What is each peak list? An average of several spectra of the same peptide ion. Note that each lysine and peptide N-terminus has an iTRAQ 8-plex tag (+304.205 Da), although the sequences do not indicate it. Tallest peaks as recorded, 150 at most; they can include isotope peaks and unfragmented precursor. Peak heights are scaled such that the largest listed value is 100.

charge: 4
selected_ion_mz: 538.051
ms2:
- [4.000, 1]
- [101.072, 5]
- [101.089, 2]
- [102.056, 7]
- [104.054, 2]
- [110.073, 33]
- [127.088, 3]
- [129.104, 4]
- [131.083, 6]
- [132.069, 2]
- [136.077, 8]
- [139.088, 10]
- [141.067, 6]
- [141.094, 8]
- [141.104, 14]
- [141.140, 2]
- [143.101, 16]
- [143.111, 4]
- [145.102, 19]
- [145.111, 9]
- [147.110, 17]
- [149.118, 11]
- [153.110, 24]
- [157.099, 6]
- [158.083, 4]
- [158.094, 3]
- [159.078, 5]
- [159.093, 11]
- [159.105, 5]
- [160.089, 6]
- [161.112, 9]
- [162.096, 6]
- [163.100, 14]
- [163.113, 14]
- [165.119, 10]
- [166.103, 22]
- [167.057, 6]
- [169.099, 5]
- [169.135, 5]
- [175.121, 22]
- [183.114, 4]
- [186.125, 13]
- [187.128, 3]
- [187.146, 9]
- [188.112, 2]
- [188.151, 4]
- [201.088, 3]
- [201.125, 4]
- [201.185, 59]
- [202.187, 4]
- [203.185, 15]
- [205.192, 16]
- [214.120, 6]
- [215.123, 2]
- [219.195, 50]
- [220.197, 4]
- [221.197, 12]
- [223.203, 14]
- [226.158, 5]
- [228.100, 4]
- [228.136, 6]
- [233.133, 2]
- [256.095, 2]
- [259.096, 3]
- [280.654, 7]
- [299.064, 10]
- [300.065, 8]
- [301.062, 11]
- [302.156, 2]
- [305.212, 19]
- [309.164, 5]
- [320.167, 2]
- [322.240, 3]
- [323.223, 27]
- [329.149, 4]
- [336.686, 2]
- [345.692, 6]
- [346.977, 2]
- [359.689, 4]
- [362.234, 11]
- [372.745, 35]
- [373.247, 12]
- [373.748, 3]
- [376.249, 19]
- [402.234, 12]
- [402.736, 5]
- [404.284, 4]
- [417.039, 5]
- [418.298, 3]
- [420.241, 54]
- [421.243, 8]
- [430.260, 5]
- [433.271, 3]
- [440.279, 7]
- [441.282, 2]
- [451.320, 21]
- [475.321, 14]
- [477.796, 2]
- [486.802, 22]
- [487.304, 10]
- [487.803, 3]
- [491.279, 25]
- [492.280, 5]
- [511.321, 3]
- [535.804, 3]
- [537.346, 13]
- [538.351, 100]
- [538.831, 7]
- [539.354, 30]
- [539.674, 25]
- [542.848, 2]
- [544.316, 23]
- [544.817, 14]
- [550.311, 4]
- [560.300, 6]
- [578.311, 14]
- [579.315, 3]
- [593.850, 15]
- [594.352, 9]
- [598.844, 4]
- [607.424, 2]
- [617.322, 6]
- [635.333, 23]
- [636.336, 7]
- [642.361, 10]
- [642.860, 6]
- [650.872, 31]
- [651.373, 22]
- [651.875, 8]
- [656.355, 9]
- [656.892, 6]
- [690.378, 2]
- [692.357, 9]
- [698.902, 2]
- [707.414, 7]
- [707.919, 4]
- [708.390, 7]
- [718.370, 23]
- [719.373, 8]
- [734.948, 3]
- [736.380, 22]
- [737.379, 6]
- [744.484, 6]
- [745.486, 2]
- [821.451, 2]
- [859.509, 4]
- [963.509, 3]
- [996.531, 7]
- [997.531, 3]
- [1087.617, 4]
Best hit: DASGTINVDIDHKR, high
Intensity explained: 37%
Backbone bonds with an ion: 13 of 13
Residues whose order the peaks leave open: none
Assignments:
b(1): 420.24
y(3)(2+): 372.75
immonium H: 110.07
y(8)(2+): 650.87
b(2): 491.28
b(4): 635.33
b(5)-18: 718.37
y(6)(2+): 544.32
y(5)(2+): 486.80
y(1): 175.12
b(5): 736.38
y(8)(2+) iso1: 651.37
tag ion: 305.21
y(7)(2+): 593.85
y(6)(2+) iso1: 544.82
b(3): 578.31
y(3)(2+) iso1: 373.25
y(8)-17(2+): 642.36
y(5)(2+) iso1: 487.30
y(7)(2+) iso1: 594.35
y(8)(2+) iso2: 651.88
b(1) iso1: 421.24
b(5)-18 iso1: 719.37
y(9)(2+): 707.41
a(5): 708.39
b(4) iso1: 636.34
b(5) iso1: 737.38
b(3)-18: 560.30
y(3): 744.48
b(4)-18: 617.32
y(8)-17(2+) iso1: 642.86
y(4)(2+): 430.26
b(2) iso1: 492.28
y(6): 1087.62
y(4): 859.51
y(9)(2+) iso1: 707.92
a(3): 550.31
int. NVD: 329.15
b(3) iso1: 579.32
b(7): 963.51
y(3)(2+) iso2: 373.75
y(6)-17(2+): 535.80
y(1)-17: 158.09
y(5)(2+) iso2: 487.80
y(2): 607.42
y(3) iso1: 745.49
y(5)-18(2+): 477.80
y(9)-17(2+): 698.90
y(12)-17(2+): 821.45

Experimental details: The sample is from Escherichia coli. Fragmentation = HCD.